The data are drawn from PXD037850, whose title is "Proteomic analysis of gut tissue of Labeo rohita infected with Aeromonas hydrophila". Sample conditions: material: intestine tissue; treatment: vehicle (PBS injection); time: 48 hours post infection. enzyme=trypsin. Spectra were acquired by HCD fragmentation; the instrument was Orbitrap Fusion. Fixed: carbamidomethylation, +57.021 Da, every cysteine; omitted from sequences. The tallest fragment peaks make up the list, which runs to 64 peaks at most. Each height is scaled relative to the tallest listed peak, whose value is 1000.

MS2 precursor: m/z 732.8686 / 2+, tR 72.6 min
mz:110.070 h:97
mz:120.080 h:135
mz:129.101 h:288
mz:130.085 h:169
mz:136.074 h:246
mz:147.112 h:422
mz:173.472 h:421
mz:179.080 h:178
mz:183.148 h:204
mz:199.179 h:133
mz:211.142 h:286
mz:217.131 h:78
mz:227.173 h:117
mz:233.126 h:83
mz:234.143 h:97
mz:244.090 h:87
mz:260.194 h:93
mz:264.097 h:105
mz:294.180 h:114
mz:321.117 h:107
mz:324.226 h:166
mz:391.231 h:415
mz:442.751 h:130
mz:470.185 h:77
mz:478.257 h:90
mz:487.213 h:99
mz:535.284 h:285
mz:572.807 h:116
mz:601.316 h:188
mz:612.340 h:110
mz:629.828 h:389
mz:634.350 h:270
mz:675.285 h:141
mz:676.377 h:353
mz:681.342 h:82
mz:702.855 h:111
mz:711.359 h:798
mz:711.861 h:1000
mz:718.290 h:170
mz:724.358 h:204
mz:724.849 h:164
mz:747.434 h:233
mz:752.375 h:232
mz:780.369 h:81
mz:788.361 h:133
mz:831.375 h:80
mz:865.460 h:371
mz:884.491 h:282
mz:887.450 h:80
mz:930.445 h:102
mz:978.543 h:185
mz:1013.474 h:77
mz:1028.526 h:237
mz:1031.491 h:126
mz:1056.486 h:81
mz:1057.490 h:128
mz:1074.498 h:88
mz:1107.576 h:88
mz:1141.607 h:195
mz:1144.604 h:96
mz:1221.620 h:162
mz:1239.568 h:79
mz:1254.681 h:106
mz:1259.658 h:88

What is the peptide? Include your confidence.
1. [Carbamyl]-YGGPYHIVGSPFK (0.85)
2. none of these (0.15)

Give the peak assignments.
  110.070 Imm-H
  120.080 Imm-F
  129.101 y1-H2O
  130.085 y1-NH3
  136.074 Imm-Y
  147.112 y1
  179.080 a1
  264.097 b2
  294.180 y2
  321.117 b3
  391.231 y3
  442.751 y8²⁺
  478.257 y4
  535.284 y5
  572.807 y10²⁺
  601.316 y11²⁺
  629.828 y12²⁺
  634.350 y6
  718.290 b6
  747.434 y7
  831.375 b7
  884.491 y8
  930.445 b8
  1056.486 b10-H2O
  1074.498 b10
  1144.604 y10

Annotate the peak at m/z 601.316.
You are looking at y11²⁺ at m/z 601.316, which corresponds to the last 11 residues (GPYHIVGSPFK), charge 2+.

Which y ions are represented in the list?
y1, y2, y3, y4, y5, y6, y7, y8, y10, y11 and y12.

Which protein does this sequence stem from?
Filamin-A-like isoform X2 (ROHU_022969, A0A498MUQ8), residues 2342 to 2354 (other genes whose proteins hold it: 1).

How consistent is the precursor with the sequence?
That is an error of +2.0 ppm, since the calculated m/z is 732.8672.